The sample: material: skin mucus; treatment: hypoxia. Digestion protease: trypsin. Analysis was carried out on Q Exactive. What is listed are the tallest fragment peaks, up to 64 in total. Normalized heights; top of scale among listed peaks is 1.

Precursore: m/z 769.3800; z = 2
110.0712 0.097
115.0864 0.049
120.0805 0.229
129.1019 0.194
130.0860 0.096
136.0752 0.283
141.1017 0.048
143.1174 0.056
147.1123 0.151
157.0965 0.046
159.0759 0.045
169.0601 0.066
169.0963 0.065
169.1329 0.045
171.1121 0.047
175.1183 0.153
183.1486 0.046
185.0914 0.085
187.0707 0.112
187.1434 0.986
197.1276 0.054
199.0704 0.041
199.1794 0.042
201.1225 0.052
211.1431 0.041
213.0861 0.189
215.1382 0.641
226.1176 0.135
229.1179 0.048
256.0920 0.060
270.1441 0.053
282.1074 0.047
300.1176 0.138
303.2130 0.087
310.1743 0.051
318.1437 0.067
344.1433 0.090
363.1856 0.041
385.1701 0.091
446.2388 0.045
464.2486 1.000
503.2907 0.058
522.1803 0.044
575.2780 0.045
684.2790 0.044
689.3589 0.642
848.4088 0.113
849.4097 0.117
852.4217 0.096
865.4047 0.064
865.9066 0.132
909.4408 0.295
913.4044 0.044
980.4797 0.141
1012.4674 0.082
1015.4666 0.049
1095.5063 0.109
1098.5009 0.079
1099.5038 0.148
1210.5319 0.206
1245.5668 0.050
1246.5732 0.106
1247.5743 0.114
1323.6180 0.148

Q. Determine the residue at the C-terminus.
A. It is lysine (K).

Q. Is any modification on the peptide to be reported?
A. None to report.

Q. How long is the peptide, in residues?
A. The peptide has 14 residues.

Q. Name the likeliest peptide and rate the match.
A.
* TLLDDAGYPQPGYK [0.99]

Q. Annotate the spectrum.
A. 129.1019 = y1-H2O, 130.0860 = y1-NH3, 136.0752 = immonium Y, 147.1123 = y1, 159.0759 = int. DA-CO, 187.0707 = int. DA, 187.1434 = a2, 197.1276 = b2-H2O, 201.1225 = int. LD-CO, 215.1382 = b2, 226.1176 = int. PQ, 229.1179 = int. LD, 310.1743 = y2, 318.1437 = int. GYP, 344.1433 = int. LDD, 446.2388 = y4-H2O, 464.2486 = y4, 575.2780 = y5-NH3, 689.3589 = y6, 852.4217 = y7, 909.4408 = y8, 980.4797 = y9, 1095.5063 = y10, 1210.5319 = y11, 1323.6180 = y12

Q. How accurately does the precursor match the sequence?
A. The error is -0.4 ppm, given a calculated m/z of 769.3803.

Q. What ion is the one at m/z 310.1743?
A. m/z 310.1743 is assigned as y2, that is, the last 2 residues (YK), charge 1+.

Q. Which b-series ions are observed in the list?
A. b2.